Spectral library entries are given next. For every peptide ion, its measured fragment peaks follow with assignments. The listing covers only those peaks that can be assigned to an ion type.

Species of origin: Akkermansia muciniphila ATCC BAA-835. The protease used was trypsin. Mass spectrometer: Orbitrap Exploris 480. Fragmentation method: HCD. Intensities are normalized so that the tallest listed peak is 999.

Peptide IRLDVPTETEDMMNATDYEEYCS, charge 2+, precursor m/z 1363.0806
136.0756:247 (immonium Y)
209.0594:75 (y2)
251.1027:73 (internal DY-CO)
253.1663:79 (b2-NH3)
259.0927:130 (internal EE)
265.1183:85 (internal YE-CO)
267.0800:164 (internal YC)
270.1924:87 (b2)
279.0977:58 (internal DY)
293.1132:197 (internal YE)
372.1224:100 (y3)
380.1453:49 (internal TDY)
402.1618:53 (internal NATD)
404.1470:65 (internal YEE-H2O)
408.1410:95 (internal DYE)
422.1567:256 (internal YEE)
484.2909:46 (internal RLDV)
498.3039:527 (b4)
501.1657:57 (y4)
507.1550:87 (internal EDMM)
509.1884:89 (internal TDYE)
537.1806:125 (internal DYEE)
569.3809:47 (a5)
585.2190:60 (internal YEEY)
597.3723:999 (b5)
630.2072:55 (y5)
635.3190:48 (b11(2+))
673.2663:126 (internal PTETED)
793.2718:71 (y6)
795.4713:119 (b7)
858.9033:150 (b15(2+))
924.5161:319 (b8)
957.9297:65 (b17-H2O(2+))
958.4291:91 (b17-NH3(2+))
966.9396:135 (b17(2+))
1025.5682:145 (b9)
1039.9603:49 (b18-NH3(2+))
1048.4753:49 (b18(2+))
1104.4803:78 (b19-NH3(2+))
1112.9977:75 (b19(2+))
1154.6069:198 (b10)
1169.0067:61 (b20-NH3(2+))
1177.5149:71 (b20(2+))
1269.6323:320 (b11)
1400.6754:238 (b12)
1503.7123:71 (a13)
1531.7144:259 (b13)
1645.7662:146 (b14)
1716.8018:137 (b15)
1817.8505:58 (b16)
1932.8644:62 (b17)
1933.8666:83 (b17 M+1)
Probability correct: 0.90